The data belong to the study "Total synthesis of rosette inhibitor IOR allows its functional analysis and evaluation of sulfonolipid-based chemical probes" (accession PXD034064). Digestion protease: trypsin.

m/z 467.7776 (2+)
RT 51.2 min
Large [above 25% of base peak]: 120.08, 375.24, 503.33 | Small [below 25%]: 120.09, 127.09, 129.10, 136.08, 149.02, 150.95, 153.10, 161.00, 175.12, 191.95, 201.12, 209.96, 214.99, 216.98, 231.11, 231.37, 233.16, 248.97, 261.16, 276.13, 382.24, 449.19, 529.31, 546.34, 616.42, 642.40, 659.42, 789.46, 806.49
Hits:
#1 GAFIK[+43.0058]SLR, probability 90%
Formula: C42H71N13O11; Calculated monoisotopic mass: 933.5396 Da; Precursor error: +1.1 ppm; Cleavages seen: 5 of 7; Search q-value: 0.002; Protein match: Helicase (PTSG_05917, F2UD58); Position in protein: 785-792; Species: Salpingoeca rosetta
Peak labels: 120.08 [imm(F)], 175.12 [y1], 201.12 [int(SL)], 233.16 [int(FI-CO)], 261.16 [int(FI)], 276.13 [b3], 375.24 [y3], 529.31 [y4-NH3], 546.34 [y4], 642.40 [y5-NH3], 659.42 [y5], 789.46 [y6-NH3], 806.49 [y6]